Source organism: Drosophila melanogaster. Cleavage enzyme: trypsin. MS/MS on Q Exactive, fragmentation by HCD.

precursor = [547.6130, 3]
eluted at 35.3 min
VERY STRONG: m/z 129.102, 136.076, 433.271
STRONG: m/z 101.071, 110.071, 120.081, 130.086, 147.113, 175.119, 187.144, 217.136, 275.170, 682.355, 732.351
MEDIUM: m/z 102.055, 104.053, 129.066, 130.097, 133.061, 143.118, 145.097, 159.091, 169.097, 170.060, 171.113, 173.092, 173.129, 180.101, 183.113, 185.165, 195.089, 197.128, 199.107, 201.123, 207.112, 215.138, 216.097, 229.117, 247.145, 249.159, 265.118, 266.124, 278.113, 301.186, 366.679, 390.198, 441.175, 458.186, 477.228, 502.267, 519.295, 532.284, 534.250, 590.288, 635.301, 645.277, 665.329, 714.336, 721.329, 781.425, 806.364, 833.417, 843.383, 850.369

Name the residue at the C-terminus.
Lysine, written K.

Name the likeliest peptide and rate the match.
1) KIYNYVQPTGSN[+0.9840]GAK, firm, 99%

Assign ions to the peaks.
147.113 = y1, 275.170 = y3, 390.198 = y4, 477.228 = y5, 534.250 = y6, 635.301 = y7, 732.351 = y8, 366.679 = y8²⁺, 519.295 = b4, 682.355 = b5, 781.425 = b6, 129.102 = y1-H2O, 130.086 = y1-NH3, 201.123 = y2-NH3, 714.336 = y8-H2O, 843.383 = y9-NH3, 502.267 = b4-NH3, 665.329 = b5-NH3, 441.175 = internal YNY, 458.186 = internal PTGSN[+0.9840], 101.071 = imm. Q, 136.076 = imm. Y

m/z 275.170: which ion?
The peak at m/z 275.170 is the ion y3, which here means the last 3 residues (GAK), charge 1+.

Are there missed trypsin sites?
Missed after K1; count 1.